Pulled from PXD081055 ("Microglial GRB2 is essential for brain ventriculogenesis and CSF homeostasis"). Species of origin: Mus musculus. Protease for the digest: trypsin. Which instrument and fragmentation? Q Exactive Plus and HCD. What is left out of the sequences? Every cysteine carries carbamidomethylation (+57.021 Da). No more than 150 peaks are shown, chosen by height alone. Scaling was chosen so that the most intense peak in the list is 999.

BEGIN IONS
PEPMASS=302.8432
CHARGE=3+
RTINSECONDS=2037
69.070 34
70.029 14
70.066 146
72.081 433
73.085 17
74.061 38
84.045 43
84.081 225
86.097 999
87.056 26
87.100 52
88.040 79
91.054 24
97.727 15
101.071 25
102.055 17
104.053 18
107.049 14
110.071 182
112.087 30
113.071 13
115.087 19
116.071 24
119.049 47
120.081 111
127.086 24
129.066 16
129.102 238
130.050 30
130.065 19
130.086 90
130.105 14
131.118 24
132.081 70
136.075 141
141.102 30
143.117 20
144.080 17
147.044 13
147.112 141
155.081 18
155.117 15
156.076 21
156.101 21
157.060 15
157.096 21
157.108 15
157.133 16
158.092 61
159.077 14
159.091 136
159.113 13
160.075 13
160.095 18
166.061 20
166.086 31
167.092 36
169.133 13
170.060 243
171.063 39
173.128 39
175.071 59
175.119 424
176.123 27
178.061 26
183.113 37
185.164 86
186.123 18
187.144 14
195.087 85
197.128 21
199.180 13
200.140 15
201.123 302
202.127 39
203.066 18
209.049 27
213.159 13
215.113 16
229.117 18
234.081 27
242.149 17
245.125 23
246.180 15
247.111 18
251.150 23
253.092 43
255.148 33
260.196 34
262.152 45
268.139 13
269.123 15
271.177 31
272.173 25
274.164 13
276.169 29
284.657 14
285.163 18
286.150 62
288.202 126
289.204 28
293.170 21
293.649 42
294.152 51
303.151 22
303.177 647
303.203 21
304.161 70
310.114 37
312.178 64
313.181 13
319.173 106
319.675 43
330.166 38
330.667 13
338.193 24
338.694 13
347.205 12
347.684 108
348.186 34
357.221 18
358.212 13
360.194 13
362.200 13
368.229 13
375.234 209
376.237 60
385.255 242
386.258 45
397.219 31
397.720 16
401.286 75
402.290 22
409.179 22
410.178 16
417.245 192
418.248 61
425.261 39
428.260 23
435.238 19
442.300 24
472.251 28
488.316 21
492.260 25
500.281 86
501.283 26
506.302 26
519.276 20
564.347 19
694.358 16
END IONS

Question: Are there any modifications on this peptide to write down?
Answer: No reportable modification.

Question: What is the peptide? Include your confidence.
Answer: LVGHDPLR (high)

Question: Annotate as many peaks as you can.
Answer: immonium P = 70.066, immonium V = 72.081, immonium V iso1 = 73.085, immonium L/I = 86.097, immonium L/I iso1 = 87.100, immonium D = 88.040, immonium H = 110.071, immonium R-NH3 = 112.087, internal-VG-CO = 129.102, internal-VG = 157.096, y1-H2O = 157.108, y1-NH3 = 158.092, internal-GH-CO = 167.092, y1 = 175.119, y1 iso1 = 176.123, a2 = 185.164, internal-GH = 195.087, b2 = 213.159, internal-HD = 253.092, y2-NH3 = 271.177, y2 = 288.202, y2 iso1 = 289.204, internal-GHD = 310.114, y5^2+ = 319.173, y5^2+ iso1 = 319.675, y6^2+ = 347.684, y6^2+ iso1 = 348.186, y3-NH3 = 368.229, y3 = 385.255, y3 iso1 = 386.258, y7^2+ = 397.219, y7^2+ iso1 = 397.720, internal-VGHD = 409.179, y4 = 500.281, y4 iso1 = 501.283, y6 = 694.358

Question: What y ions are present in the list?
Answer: y1, y2, y3, y4, y5, y6 and y7.

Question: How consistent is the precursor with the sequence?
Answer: The calculated m/z equals 302.8434; accordingly, the error equals -0.6 ppm.

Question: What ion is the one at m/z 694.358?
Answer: m/z 694.358 represents y6, namely the last 6 residues (GHDPLR), charge 1+.

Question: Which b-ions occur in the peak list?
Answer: b2.